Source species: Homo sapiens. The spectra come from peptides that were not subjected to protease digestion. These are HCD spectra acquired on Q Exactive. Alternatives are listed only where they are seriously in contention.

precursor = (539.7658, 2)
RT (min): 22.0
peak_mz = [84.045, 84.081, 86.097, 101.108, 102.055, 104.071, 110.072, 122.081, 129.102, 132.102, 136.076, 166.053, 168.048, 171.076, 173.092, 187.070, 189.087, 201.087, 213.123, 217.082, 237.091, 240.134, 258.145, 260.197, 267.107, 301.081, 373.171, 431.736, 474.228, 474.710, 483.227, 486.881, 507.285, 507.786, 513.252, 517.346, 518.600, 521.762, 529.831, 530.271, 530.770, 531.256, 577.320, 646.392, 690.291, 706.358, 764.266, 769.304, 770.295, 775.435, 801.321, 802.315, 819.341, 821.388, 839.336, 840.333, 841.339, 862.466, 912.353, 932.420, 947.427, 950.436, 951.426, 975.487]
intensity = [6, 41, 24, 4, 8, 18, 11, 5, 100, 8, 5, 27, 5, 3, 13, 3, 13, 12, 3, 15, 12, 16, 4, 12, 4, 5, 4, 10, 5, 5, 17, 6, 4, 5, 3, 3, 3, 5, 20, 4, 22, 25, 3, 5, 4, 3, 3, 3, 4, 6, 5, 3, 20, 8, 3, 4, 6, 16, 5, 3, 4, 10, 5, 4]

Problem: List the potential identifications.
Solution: KEDESTEKL
Confidence: 99%
Competing matches: -

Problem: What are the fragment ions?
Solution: Imm-E-H2O = 84.045, Imm-K-NH3 = 84.081, Imm-L/I = 86.097, a1 = 101.108, Imm-E = 102.055, y1 = 132.102, b2-H2O = 240.134, b2 = 258.145, y2 = 260.197, b3 = 373.171, b8^2 = 474.228, prec-H2O^2 = 530.770, prec-NH3^2 = 531.256, y5 = 577.320, b6 = 690.291, y6 = 706.358, b7-H2O = 801.321, b7-NH3 = 802.315, b7 = 819.341, y7 = 821.388, y8-H2O = 932.420, b8 = 947.427, y8 = 950.436

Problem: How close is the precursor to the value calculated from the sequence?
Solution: Theoretical m/z = 539.7668, thus error = -1.8 ppm.

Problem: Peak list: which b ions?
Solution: b2, b3, b6, b7 and b8.

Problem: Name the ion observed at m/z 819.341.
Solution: The signal at m/z 819.341 corresponds to b7, namely the first 7 residues (KEDESTE), charge 1+.